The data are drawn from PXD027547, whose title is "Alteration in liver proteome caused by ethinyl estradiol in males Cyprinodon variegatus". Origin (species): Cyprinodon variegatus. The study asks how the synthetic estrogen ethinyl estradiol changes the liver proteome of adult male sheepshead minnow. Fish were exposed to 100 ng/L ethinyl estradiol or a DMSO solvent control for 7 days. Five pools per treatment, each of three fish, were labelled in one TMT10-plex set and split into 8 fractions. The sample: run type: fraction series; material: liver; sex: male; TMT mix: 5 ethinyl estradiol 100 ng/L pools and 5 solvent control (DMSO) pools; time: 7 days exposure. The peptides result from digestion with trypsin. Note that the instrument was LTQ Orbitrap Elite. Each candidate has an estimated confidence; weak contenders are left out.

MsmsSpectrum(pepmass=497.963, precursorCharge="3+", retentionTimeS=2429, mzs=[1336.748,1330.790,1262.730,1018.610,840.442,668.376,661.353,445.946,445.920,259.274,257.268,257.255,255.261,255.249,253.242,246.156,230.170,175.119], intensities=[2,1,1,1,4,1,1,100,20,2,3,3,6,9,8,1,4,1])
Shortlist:
#1 K(tmt)MGDK(tmt)VEAR [moderate, 70%]
#2 (tmt)-KMGDK(tmt)VEAR [very weak, 15%]
Same sequence; the site is what is uncertain.
Matched peaks, taking the likeliest candidate: 230.170 is tag ion, 246.156 is y2, 175.119 is y1, 1018.610 is b5, 661.353 is b4